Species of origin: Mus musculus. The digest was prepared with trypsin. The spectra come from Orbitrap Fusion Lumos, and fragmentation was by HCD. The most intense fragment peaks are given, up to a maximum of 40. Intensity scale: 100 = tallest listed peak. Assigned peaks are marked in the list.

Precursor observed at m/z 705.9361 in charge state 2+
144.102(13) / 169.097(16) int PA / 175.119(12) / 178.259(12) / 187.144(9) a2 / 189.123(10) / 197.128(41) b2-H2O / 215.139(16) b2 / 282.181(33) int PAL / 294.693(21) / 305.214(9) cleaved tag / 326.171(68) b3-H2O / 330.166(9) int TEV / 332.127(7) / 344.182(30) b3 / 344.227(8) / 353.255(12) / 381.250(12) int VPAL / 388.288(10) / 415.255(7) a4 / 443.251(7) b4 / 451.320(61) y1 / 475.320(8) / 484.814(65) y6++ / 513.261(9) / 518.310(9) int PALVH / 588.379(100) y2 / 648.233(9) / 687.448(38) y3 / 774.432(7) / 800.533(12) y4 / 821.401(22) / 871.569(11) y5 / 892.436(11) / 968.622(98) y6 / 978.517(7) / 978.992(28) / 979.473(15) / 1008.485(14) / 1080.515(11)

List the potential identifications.
1) LTEVPALVHK[TMTpro] (99%)

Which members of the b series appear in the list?
b2, b3 and b4.

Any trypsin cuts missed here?
None were missed.